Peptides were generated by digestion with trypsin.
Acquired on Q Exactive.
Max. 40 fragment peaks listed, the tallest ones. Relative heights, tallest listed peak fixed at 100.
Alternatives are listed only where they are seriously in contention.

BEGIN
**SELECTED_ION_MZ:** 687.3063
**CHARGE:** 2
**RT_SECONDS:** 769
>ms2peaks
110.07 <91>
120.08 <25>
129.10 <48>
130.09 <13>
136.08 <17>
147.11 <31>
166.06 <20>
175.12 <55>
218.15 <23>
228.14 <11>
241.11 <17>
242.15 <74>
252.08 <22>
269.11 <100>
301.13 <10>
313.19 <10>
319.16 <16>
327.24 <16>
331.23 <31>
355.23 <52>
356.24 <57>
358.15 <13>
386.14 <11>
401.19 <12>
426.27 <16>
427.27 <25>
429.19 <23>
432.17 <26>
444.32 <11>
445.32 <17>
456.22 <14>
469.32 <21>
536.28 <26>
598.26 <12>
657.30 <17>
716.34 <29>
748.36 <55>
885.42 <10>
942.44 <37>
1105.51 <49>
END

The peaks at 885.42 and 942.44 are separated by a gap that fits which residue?
They sit 57.02 apart, and that matches glycine (G) (residue mass 57.02).

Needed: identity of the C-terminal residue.
R (arginine).

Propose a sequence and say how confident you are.
- MHYGHPDVFDR (very strong)

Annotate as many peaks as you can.
110.07	imm. H
120.08	imm. F
136.08	imm. Y
175.12	y1
241.11	a2
269.11	b2
301.13	int(HY)
358.15	int(HYG)
432.17	b3
536.28	y4
748.36	y6
885.42	y7
942.44	y8
1105.51	y9
Probable second peptide in the scan: SGFHIDPYHGDK, charge 2, m/z 686.82; its peaks: y1 147.11, y3 319.16, b4 429.19, y4 456.22, b6 657.30, y6 716.34